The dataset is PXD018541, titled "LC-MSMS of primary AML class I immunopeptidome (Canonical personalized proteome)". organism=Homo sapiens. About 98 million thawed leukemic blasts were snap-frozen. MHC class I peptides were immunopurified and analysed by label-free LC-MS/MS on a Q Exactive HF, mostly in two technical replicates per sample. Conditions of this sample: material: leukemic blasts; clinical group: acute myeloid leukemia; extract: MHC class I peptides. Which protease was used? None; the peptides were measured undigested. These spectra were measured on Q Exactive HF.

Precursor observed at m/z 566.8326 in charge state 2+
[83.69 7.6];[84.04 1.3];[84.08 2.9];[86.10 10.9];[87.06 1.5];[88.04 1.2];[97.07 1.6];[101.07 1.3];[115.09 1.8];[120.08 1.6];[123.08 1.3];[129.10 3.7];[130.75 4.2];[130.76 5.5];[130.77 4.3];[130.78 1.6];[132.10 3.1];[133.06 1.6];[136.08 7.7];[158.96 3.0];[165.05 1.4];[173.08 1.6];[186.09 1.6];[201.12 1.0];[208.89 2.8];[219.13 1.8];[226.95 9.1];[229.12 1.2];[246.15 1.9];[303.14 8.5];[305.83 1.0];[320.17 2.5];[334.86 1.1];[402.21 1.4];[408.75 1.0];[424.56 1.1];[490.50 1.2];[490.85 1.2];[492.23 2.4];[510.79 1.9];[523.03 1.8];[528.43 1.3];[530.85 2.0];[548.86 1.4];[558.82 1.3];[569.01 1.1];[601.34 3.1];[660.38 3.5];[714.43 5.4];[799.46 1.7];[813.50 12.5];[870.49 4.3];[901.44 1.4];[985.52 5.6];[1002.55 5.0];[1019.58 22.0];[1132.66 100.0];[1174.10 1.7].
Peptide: YRVLQRANL, firm
Chemical formula: C50H85N17O13; Calculated mass: 1131.6513 Da; Precursor mass error: -0.6 ppm; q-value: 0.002; Protein: NGFI-A-binding protein 2 (NAB2, Q15742); Position in protein: 46-54; Species: Homo sapiens; Measured neutral mass: 1131.651 Da; Residues whose order the peaks leave open: Y1-R2
Peak identities: 84.04 is imm. Q-NH3, 86.10 is imm. L/I, 87.06 is imm. N, 101.07 is imm. Q, 132.10 is y1, 136.08 is imm. Y, 229.12 is y2-NH3, 246.15 is y2, 303.14 is b2-NH3, 320.17 is b2, 402.21 is b3-NH3, 408.75 is b6^2, 601.34 is y5, 660.38 is b5, 714.43 is y6, 799.46 is b6-NH3, 813.50 is y7, 870.49 is b7-NH3, 1132.66 is p